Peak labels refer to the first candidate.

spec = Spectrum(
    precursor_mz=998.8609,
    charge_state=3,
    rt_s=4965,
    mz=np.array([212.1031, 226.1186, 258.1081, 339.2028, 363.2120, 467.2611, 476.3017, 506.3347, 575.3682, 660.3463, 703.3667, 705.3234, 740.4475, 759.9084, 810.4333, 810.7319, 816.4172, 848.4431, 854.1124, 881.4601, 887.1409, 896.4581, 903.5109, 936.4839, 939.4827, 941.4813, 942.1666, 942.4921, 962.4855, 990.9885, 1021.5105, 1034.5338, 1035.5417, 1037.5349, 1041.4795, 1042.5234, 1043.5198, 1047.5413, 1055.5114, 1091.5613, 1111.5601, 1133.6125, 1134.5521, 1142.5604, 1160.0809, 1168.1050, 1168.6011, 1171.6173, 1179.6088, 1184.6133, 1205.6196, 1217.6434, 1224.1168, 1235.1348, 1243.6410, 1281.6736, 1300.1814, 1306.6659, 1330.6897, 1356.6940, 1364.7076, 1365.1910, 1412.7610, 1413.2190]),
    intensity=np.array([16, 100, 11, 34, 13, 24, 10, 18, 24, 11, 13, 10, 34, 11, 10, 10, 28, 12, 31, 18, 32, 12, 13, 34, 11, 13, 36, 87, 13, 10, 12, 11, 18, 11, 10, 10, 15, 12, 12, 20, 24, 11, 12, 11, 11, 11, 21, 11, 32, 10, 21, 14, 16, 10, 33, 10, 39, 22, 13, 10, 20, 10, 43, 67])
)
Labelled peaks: 339.2028 is int PQL; 363.2120 is int PHK; 467.2611 is int PQLQ; 476.3017 is int PHKL; 506.3347 is y4; 575.3682 is int PHKLV; 740.4475 is y6; 903.5109 is y7; 942.1666 is y24+++; 1037.5349 is b19-H2O++; 1179.6088 is y20++; 1205.6196 is y10; 1235.1348 is y21-NH3++; 1243.6410 is y21++; 1300.1814 is y22++; 1306.6659 is y11
Peptide call: AVPQLQGYLRSQFSLTNGMYPHKLVF
ID confidence: probable
Other candidates: none
Chemical formula: C139H212N36O36S
Monoisotopic mass: 2993.5586 Da
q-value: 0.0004
Protein: Large ribosomal subunit protein eL6 (Rpl6, P47911)
Residues: 271-296
Neutral mass: 2993.561 Da
Stretches of unproven order: A1-V2, P3-Q4, G7-L15, N17-M19, P21-H22, K23-F26

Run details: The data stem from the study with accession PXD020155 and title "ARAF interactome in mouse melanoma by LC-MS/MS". The sample analysed here came from Mus musculus. Recorded for this sample: strain: NRAS-mutated mouse melanoma cells; material: cultured melanoma cells; medium: HAM F-12 with 10% fetal bovine serum; extract: anti-ARAF immunoprecipitation, on-bead tryptic digest. Peptides were generated by digestion with trypsin. Data were collected with HCD fragmentation on Q Exactive HF-X.